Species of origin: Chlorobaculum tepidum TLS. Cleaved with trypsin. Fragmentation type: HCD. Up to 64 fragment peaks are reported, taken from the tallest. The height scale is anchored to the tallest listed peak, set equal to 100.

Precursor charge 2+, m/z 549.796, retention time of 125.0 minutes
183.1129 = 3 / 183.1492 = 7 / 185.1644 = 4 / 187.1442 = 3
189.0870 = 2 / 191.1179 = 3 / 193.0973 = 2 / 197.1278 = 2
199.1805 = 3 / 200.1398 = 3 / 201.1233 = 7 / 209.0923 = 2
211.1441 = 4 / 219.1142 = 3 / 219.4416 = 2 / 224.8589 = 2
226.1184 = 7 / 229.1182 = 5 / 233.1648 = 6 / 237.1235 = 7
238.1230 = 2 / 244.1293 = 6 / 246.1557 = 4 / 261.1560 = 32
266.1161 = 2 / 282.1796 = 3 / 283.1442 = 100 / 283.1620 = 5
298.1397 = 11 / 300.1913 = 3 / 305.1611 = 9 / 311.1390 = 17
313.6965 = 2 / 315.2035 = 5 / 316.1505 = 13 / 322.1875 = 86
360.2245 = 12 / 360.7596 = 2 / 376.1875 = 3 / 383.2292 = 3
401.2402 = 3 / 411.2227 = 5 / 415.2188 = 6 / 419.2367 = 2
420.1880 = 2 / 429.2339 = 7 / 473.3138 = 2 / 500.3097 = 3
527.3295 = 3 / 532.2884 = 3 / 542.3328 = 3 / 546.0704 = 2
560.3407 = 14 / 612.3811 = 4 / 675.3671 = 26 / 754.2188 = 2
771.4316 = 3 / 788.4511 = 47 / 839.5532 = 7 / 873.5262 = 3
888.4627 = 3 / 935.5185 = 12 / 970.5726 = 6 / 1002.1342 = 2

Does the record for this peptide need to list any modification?
No, none to report.

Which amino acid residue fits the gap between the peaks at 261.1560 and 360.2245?
The separation is 99.0685, consistent with valine (V) at residue mass 99.0684.

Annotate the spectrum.
183.1129: internal-SL-H2O, 201.1233: internal-SL, 229.1182: internal-LD, 244.1293: y2-NH3, 261.1560: y2, 282.1796: internal-SLV-H2O, 283.1442: a2, 298.1397: internal-LDS-H2O, 300.1913: internal-SLV, 311.1390: b2, 316.1505: internal-LDS, 360.2245: y3, 376.1875: internal-FLD, 415.2188: internal-DSLV, 429.2339: internal-LDSL, 542.3328: y5-H2O, 560.3407: y5, 675.3671: y6, 771.4316: y7-NH3, 788.4511: y7, 935.5185: y8

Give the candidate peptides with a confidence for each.
YFLDSLVNK
Match confidence: firm
Next best: none close

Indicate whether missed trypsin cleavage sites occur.
Missed sites: 0.